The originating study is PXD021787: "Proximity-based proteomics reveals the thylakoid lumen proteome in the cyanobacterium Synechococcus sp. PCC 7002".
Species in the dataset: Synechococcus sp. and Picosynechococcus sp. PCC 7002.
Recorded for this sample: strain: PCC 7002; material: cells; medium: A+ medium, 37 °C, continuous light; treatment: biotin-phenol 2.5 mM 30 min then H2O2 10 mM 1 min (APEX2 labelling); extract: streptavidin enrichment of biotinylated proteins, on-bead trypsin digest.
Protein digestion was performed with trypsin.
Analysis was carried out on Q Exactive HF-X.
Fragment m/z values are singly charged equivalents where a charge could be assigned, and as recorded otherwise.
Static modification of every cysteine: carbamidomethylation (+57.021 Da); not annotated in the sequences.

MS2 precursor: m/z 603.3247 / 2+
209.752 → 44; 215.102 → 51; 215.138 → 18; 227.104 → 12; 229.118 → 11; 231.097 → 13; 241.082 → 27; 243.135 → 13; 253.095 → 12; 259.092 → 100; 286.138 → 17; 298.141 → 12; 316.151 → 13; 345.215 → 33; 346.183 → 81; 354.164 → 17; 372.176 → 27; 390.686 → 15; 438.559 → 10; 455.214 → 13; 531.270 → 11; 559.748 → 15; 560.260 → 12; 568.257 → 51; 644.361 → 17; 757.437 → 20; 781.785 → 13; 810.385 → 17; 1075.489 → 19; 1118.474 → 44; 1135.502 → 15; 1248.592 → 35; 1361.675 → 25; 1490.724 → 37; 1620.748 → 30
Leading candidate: VDAYLLADPTK
How sure: 99%
Modified residues: none; Formula: C55H88N12O18; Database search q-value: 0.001; Source protein: Anhydro-N-acetylmuramic acid kinase (anmK, B1XMP0); Neutral mass: 1204.635 Da
Fragment assignments:
m/z 215.102: b2
m/z 286.138: b3
m/z 345.215: y3
m/z 531.270: y5
m/z 644.361: y6
m/z 757.437: y7